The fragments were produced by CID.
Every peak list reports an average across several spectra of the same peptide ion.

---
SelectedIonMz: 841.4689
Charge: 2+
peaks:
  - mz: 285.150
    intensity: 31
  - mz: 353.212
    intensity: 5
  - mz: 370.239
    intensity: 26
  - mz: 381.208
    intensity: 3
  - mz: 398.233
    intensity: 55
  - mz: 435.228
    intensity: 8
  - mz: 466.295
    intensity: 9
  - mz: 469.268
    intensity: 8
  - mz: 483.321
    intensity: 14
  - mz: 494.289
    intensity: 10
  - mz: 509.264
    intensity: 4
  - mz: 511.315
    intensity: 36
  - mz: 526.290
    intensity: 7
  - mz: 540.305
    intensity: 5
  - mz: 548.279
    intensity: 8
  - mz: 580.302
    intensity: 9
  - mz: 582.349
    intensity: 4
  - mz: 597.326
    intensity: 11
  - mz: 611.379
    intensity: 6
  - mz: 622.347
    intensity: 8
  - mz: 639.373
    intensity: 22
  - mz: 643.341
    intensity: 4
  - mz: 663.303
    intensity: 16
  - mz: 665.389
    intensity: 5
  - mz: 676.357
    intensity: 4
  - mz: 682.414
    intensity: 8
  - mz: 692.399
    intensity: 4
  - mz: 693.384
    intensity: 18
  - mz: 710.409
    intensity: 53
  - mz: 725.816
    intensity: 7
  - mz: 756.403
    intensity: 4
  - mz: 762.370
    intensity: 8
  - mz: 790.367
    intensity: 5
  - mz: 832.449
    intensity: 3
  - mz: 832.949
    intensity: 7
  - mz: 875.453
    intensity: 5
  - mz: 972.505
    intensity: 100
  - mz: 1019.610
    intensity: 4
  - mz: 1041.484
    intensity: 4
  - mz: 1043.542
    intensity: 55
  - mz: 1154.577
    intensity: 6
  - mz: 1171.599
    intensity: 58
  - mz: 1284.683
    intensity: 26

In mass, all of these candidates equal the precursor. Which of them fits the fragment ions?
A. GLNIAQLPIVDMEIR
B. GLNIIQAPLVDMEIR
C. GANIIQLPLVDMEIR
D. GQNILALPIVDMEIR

Choice B, GLNIIQAPLVDMEIR. In terms of matched b and y ions, the counts are 13 for A, 15 for B, 9 for C and 9 for D.

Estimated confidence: 0.99
Explained peaks:
m/z 972.51: y8+
m/z 1171.60: y10+
m/z 398.23: b4+
m/z 1043.54: y9+
m/z 710.41: b7+
m/z 511.32: b5+
m/z 285.15: b3+
m/z 1284.68: y11+
m/z 370.24: a4+
m/z 639.37: b6+
m/z 693.38: b7-NH3+
m/z 663.30: y5+
m/z 483.32: a5+
m/z 494.29: b5-NH3+
m/z 622.35: b6-NH3+
m/z 548.28: y4+
m/z 762.37: y6+
m/z 682.41: a7+
m/z 469.27: internal-NIIQ
m/z 832.95: precursor-NH3++
m/z 1154.58: y10-NH3+
m/z 611.38: a6+
m/z 875.45: y7+
m/z 692.40: b7-H2O+
m/z 756.40: y13++
m/z 1019.61: b10+
m/z 832.45: precursor-H2O++
m/z 381.21: b4-NH3+